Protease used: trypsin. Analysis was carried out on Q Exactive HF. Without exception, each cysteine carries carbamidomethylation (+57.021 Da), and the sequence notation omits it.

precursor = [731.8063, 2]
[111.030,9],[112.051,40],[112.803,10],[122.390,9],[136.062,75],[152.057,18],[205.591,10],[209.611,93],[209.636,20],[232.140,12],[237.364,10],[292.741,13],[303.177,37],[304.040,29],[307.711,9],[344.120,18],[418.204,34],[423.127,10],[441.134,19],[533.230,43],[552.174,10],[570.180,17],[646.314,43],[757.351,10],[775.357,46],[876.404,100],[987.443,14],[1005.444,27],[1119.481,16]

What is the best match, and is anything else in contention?
1. GGGGDNETELDDAGR 99%

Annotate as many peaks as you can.
232.140 (y2+) | 303.177 (y3+) | 344.120 (b5+) | 418.204 (y4+) | 441.134 (b6-NH3+) | 533.230 (y5+) | 570.180 (b7-NH3+) | 646.314 (y6+) | 757.351 (y7-H2O+) | 775.357 (y7+) | 876.404 (y8+) | 987.443 (y9-H2O+) | 1005.444 (y9+) | 1119.481 (y10+)

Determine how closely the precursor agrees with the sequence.
That is an error of +0.9 ppm, since the calculated m/z is 731.8057.

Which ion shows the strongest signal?
The ion at m/z 876.404 is y8+, corresponding to the last 8 residues (TELDDAGR), charge 1+.

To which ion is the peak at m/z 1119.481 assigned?
The signal at m/z 1119.481 is annotated y10+: the last 10 residues (NETELDDAGR), charge 1+.